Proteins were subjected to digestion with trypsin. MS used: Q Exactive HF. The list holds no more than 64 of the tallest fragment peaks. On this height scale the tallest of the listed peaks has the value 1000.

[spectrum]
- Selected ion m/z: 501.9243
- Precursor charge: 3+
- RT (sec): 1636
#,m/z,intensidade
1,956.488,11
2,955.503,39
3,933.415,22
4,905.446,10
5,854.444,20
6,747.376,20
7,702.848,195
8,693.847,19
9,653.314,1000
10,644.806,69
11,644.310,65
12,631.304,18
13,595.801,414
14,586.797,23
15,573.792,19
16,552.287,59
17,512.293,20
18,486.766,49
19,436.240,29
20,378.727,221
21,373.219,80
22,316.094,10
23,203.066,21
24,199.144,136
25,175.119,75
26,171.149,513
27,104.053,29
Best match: VVDSMTDNLRPTR - very strong, 99%
Molecular formula: C61H106N20O22S | Calculated mass: 1502.7511 Da | Precursor mass error: -0.0 ppm | Share of listed intensity explained: 97% | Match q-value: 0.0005 | Order not shown by the fragments: N8-R10, P11-T12
Fragment matches: 104.053 [Imm-M] | 171.149 [a2] | 175.119 [y1] | 199.144 [b2] | 203.066 [internal DS] | 373.219 [y3] | 378.727 [y6²⁺] | 436.240 [y7²⁺] | 486.766 [y8²⁺] | 512.293 [y4-NH3] | 552.287 [y9²⁺] | 586.797 [y10-H2O²⁺] | 595.801 [y10²⁺] | 644.310 [y11-H2O²⁺] | 644.806 [y11-NH3²⁺] | 653.314 [y11²⁺] | 693.847 [y12-H2O²⁺] | 702.848 [y12²⁺] | 854.444 [y7-NH3] | 955.503 [y8-NH3]